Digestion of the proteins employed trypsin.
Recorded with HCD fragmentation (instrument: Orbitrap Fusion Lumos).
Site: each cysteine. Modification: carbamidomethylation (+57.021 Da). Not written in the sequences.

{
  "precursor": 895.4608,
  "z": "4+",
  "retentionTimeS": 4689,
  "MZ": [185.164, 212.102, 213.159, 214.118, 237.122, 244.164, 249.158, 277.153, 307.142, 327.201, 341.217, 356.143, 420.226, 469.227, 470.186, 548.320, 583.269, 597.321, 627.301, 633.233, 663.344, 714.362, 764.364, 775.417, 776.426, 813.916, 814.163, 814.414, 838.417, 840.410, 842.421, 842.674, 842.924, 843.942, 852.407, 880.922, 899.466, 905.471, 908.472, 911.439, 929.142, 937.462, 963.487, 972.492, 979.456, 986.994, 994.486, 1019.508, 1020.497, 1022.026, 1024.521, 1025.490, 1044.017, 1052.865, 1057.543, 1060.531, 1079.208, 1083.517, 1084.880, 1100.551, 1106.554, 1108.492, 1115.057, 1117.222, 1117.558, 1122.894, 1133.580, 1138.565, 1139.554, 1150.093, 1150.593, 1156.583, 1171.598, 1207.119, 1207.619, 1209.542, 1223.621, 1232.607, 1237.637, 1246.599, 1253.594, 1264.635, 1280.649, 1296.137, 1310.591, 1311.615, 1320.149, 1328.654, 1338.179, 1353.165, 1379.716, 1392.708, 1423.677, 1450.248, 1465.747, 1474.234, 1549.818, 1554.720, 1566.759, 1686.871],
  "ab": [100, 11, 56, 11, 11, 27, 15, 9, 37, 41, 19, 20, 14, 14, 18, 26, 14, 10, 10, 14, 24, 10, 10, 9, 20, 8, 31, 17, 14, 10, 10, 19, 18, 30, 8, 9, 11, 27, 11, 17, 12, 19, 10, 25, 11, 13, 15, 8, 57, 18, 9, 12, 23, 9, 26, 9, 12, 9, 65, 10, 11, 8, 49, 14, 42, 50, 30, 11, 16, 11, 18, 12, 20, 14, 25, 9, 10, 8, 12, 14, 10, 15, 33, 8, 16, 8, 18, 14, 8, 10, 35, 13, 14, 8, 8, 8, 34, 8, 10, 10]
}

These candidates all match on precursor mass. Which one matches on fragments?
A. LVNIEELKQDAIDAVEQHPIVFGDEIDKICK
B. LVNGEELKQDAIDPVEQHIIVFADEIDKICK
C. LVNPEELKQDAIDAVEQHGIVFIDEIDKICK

C
For the b and y ions, the match counts are 11 for A, 12 for B and 33 for C.

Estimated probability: 99%
Assignments:
a2: 185.16
NP internal: 212.10
b2: 213.16
VN internal: 214.12
y2: 307.14
b3: 327.20
PEE internal: 356.14
y3: 420.23
PEEL internal: 469.23
NPEE internal: 470.19
y4: 548.32
PEELK internal: 597.32
y5: 663.34
y13++: 775.42
y6: 776.43
y28++++: 813.92
y28++++ 13C: 814.16
y28++++ 13C2: 814.41
y29++++: 842.42
y29++++ 13C: 842.67
y29++++ 13C2: 842.92
y14++: 843.94
y15-NH3++: 899.47
y7: 905.47
y16-H2O++: 963.49
y16++: 972.49
y8: 1020.50
y17++: 1022.03
b19++: 1044.02
y18++: 1057.54
y28+++: 1084.88
b20++: 1100.55
y19-NH3++: 1106.55
y19++: 1115.06
y29+++: 1122.89
y9: 1133.58
b21++: 1150.09
b21++ 13C: 1150.59
y20++: 1171.60
y21++: 1207.12
y21++ 13C: 1207.62
b22++: 1223.62
b11: 1237.64
y22++: 1264.64
y10: 1280.65
y23-NH3++: 1320.15
y23++: 1328.65
y11: 1379.72
y24++: 1392.71
b13: 1465.75
y13: 1549.82
y14: 1686.87